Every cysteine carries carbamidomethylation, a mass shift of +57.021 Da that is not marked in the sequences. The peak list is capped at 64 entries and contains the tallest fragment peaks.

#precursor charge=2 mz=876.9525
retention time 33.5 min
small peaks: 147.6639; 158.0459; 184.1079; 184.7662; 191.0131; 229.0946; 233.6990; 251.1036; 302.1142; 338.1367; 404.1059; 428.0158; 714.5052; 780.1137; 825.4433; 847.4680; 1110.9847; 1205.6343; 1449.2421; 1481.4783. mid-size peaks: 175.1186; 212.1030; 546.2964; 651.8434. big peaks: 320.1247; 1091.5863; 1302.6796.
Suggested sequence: YSSLPNPFTNTIKDR, 99%
Mods: none
Calculated mass: 1751.8842 Da
Cleavages seen: 7 of 14
Residues whose order the peaks leave open: Y1-S2, P7-F8, T9-D14
Peak labels: 175.1186 y1 | 847.4680 y7 | 1091.5863 y9 | 546.2964 y9^2+ | 1205.6343 y10 | 1302.6796 y11 | 651.8434 y11^2+ | 251.1036 b2 | 338.1367 b3 | 320.1247 b3-H2O | 184.1079 int(PN-CO) | 212.1030 int(PN)

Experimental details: The sample analysed here came from Flavobacterium johnsoniae UW101. Sample conditions: strain: UW101; extract: SDS-PAGE gel bands, trypsin digest. Digestion: trypsin. Acquired on Orbitrap Fusion Lumos.